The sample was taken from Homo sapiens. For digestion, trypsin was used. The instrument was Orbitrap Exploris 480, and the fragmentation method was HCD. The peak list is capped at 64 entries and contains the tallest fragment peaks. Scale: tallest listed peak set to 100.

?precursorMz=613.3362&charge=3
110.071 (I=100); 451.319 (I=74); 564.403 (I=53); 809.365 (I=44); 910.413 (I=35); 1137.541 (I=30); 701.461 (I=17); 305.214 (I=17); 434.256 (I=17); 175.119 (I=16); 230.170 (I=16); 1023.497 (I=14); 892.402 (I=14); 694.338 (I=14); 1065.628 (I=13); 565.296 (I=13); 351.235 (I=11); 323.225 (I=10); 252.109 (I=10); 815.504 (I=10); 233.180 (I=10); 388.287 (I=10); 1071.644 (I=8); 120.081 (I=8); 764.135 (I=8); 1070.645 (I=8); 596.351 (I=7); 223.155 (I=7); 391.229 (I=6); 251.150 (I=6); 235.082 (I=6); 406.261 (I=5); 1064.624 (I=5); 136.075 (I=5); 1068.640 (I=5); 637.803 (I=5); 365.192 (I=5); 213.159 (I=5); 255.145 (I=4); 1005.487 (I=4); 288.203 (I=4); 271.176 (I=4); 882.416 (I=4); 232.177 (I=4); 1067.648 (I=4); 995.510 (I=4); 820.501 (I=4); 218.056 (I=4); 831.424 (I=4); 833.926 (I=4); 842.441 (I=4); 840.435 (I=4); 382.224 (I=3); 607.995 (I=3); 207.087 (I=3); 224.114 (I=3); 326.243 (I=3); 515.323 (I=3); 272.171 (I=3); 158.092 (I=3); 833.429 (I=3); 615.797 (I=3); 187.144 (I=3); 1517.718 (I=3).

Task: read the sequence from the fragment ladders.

Precursor: m/z 613.3362; charge: 3+; neutral mass: 1836.987 Da.

y ladder from the C-terminus, baseline water + proton = 19.018:
y1 451.319: +432.301 = K(+304.21)
y2 564.403: +113.084 = L/I
y3 701.461: +137.058 = H
y4 815.504: +114.043 = N
The gap from the last y ion to the whole peptide (MH+) is 1022.49, which corresponds to an unassigned stretch

In the b series, reading runs from the N-terminus and begins at a proton (1.007):
b1 434.256: +433.249 = E with the terminal +304.21
b2 565.296: +131.040 = M
b3 694.338: +129.042 = E
b4 809.365: +115.027 = D
b5 910.413: +101.048 = T
b6 1023.497: +113.084 = L/I
b7 1137.541: +114.044 = N
The gap from the last b ion to the whole peptide (MH+, less water) is 682.44, which corresponds to an unassigned stretch

The spectrum is assigned to [+304.2071]-EMEDTLNHLK[+304.2071], calculated mass 1836.990 Da. Note that the steps do not separate L from I.

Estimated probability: 99%
Assignments: 110.071 Imm-H | 451.319 y1 | 564.403 y2 | 809.365 b4 | 910.413 b5 | 1137.541 b7 | 701.461 y3 | 305.214 whole tag | 434.256 b1 | 1023.497 b6 | 892.402 b5-H2O | 694.338 b3 | 565.296 b2 | 351.235 y3++ | 252.109 int. NH | 815.504 y4 | 223.155 int. HL-CO | 251.150 int. HL | 406.261 a1 | 637.803 b8++ | 365.192 int. LNH | 1005.487 b6-H2O | 882.416 a5 | 382.224 y7+++ | 224.114 int. NH-CO | 515.323 y6++